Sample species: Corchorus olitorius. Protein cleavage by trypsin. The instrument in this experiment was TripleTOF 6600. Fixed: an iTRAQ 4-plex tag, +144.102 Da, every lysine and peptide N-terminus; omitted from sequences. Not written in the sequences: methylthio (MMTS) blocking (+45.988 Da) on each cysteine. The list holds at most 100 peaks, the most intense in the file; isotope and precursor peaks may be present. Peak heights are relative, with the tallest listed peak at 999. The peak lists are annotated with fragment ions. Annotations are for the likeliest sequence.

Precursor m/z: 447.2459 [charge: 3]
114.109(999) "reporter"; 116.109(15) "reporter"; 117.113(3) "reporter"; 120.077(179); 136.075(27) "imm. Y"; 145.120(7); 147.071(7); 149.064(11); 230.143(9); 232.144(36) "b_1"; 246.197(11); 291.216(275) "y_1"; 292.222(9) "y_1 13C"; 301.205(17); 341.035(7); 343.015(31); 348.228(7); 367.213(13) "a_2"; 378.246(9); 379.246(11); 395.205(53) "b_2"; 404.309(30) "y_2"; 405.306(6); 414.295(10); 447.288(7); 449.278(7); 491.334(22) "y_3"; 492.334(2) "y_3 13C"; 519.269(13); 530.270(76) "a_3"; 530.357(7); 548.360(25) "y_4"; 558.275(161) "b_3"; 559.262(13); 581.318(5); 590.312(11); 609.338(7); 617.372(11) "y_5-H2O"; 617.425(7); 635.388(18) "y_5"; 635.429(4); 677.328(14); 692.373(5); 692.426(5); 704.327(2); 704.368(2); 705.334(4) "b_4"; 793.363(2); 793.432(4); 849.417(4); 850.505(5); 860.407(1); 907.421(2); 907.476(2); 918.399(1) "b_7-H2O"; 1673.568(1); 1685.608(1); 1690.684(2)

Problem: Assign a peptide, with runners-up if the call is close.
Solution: SYYFSGSLK, 99%

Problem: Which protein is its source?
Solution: Peptidase A1 (COLO4_35212, A0A1R3GHT0), residues 250 to 258 (other genes whose proteins hold it: 1).